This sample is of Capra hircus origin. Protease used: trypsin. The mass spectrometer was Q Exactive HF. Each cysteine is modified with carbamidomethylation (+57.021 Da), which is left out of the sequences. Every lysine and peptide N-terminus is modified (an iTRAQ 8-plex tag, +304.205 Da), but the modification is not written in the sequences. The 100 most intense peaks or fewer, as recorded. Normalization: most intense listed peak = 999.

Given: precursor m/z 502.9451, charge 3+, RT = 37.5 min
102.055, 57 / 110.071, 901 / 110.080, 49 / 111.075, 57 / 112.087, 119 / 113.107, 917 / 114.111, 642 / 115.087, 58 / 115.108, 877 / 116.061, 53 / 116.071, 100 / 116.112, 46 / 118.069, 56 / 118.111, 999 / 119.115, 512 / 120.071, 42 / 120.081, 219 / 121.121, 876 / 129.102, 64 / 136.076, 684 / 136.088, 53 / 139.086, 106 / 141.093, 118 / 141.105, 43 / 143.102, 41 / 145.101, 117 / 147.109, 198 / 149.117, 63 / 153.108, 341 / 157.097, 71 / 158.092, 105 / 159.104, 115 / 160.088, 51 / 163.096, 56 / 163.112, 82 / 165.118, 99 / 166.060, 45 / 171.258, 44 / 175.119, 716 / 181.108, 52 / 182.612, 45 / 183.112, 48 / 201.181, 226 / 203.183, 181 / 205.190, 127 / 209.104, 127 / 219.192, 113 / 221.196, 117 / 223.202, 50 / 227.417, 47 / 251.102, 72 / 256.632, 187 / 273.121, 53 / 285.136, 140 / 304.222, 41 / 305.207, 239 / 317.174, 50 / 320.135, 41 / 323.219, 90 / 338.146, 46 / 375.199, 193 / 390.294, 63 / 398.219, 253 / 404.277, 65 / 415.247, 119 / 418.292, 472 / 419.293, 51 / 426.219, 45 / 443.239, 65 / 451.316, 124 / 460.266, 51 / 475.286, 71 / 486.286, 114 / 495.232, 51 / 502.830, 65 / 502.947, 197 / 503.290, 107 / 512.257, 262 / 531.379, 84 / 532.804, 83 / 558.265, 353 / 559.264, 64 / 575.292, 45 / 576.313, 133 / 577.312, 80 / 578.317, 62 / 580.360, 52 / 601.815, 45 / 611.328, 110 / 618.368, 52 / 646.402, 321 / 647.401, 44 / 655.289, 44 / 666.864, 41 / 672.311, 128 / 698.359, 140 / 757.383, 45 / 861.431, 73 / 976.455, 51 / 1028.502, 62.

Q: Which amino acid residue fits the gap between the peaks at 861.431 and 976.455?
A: Taking the difference yields 115.024, in agreement with aspartate (D), residue mass 115.027.

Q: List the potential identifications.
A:
1. ILDYSVHAER (confidence 99%)

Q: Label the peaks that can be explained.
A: 118.111: reporter; 113.107: reporter; 110.071: imm(H); 115.108: reporter; 121.121: reporter; 175.119: y1; 136.076: imm(Y); 114.111: reporter; 119.115: reporter; 418.292: b1; 646.402: b3; 512.257: y4; 502.947: precursor³⁺; 375.199: y3; 256.632: y4²⁺; 698.359: y6; 209.104: internal-HA; 112.087: imm(R-NH3); 611.328: y5; 158.092: y1-NH3; 531.379: b2; 861.431: y7; 251.102: internal-YS; 390.294: a1; 111.075: imm(H) isotope; 102.055: imm(E); 181.108: internal-HA-CO; 419.293: b1 isotope; 976.455: y8; 495.232: y4-NH3; 116.112: reporter; 338.146: internal-HAE; 647.401: b3 isotope; 666.864: b9²⁺; 320.135: internal-HAE-H2O

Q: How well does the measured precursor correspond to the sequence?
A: Taking 502.9454 as the calculated m/z, the error equals -0.7 ppm.

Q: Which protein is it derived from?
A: Canopy FGF signaling regulator 4 (CNPY4, A0A452G4V9), residues 103 to 112; number of other genes with the same peptide: 2.

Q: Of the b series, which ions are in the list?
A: b1, b2, b3 and b9.